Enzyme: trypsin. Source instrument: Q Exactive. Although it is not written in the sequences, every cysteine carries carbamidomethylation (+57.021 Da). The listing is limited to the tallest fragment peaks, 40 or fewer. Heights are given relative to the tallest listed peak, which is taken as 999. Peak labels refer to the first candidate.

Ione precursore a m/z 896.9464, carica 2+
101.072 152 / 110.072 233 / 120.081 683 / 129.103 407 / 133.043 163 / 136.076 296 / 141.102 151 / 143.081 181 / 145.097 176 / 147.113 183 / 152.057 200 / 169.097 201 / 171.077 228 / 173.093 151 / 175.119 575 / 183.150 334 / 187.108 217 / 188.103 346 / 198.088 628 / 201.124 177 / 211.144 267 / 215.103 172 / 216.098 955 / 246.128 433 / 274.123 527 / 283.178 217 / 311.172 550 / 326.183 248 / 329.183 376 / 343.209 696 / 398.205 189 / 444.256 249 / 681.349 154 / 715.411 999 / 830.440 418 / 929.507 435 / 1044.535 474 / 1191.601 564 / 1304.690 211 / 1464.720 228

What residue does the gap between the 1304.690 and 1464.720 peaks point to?
The separation is 160.030, consistent with cysteine (C) with carbamidomethylation at residue mass 160.031.

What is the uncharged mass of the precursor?
Result 1791.878 Da; calc: (m/z − 1.00728) × 2.

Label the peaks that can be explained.
175.119  y1
343.209  y3
444.256  y4
715.411  y7
830.440  y8
929.507  y9
1044.535  y10
1191.601  y11
1304.690  y12
1464.720  y13
216.098  b2
329.183  b3
326.183  y3-NH3
198.088  b2-H2O
311.172  b3-H2O
188.103  a2
141.102  int. PA-CO
169.097  int. PA
187.108  int. DV-CO
215.103  int. DV
246.128  int. IC-CO
274.123  int. IC
120.081  imm. F
133.043  imm. C(cam)

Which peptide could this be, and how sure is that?
  NTICLFDVDGTLTPAR (confidence 99%)

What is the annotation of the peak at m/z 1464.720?
Peak at m/z 1464.720, assigned y13: the last 13 residues (CLFDVDGTLTPAR), charge 1+.